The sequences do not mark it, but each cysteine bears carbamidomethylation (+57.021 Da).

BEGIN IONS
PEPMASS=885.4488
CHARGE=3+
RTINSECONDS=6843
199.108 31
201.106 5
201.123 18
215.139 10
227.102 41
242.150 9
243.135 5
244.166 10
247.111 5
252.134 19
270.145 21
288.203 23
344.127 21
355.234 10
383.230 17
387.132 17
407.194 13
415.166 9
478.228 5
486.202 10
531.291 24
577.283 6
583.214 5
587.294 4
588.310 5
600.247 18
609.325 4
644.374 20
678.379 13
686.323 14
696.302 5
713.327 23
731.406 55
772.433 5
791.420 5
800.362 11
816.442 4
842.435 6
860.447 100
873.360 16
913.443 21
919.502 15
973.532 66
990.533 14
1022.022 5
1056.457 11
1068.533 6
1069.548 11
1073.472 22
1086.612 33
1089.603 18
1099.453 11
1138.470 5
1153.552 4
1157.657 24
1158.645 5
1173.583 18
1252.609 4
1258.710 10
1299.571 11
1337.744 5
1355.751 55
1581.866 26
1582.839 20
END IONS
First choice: VTPMN(+0.98)AANLCPEPTALIESLNELR
Estimated confidence: 80%
Also possible: VTPMNAAN(+0.98)LCPEPTALIESLNELR 10%
Positional isomers that this scan does not fully resolve.
Protein's organism: Myxococcus xanthus; Neutral mass: 2653.325 Da
Labelled peaks for the first candidate:
199.108 int(TP)
201.123 b2
215.139 int(IE-CO)
227.102 int(PE)
243.135 int(IE)
252.134 int(PTA-H2O)
270.145 int(PTA)
288.203 y2
344.127 int(PMN(+0.98))
383.230 int(PTAL)
387.132 int(CPE)
415.166 int(PMN(+0.98)A)
486.202 int(PMN(+0.98)AA)
531.291 y4
600.247 int(PMN(+0.98)AAN)
609.325 int(PEPTAL)
644.374 y5
678.379 y12^2+
686.323 b7
731.406 y6
791.420 y14^2+
800.362 b8
842.435 y7-H2O
860.447 y7
913.443 b9
973.532 y8
1056.457 b10-NH3
1073.472 b10
1086.612 y9
1157.657 y10
1258.710 y11
1299.571 b12
1337.744 y12-H2O
1355.751 y12
1581.866 y14

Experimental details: Sample species: Myxococcus xanthus DK 1622. Sample details: strain: DK1622 derivative. Cleavage enzyme: trypsin. The peptides were measured on Q Exactive.